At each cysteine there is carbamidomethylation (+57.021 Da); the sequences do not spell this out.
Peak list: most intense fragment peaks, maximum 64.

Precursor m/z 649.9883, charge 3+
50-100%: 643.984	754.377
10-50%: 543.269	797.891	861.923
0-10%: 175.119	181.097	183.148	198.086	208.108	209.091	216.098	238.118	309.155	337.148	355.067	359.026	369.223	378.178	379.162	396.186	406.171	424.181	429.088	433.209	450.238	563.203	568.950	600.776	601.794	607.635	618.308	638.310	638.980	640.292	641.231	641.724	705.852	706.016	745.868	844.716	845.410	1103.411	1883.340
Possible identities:
- QPGASPLPDGESEASRPPR, 0.99
Molecular formula: C81H130N26O30
Calculated mass: 1946.9446 Da
Error: -0.8 ppm
Explained intensity: 83%
Protein's organism: Homo sapiens
Fragment assignments: y1 = 175.12; internal GAS-H2O = 198.09; b2-H2O = 208.11; b2-NH3 = 209.09; internal GAS = 216.10; b4-NH3 = 337.15; y3 = 369.22; b5-NH3 = 424.18; y8^2 = 450.24; y10^2 = 543.27; prec-H2O^3 = 643.98; y13^2 = 705.85; y14-NH3^2 = 745.87; y14^2 = 754.38; y15^2 = 797.89; b9-H2O = 845.41; y17^2 = 861.92

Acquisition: organism=Homo sapiens. Fragmentation by HCD.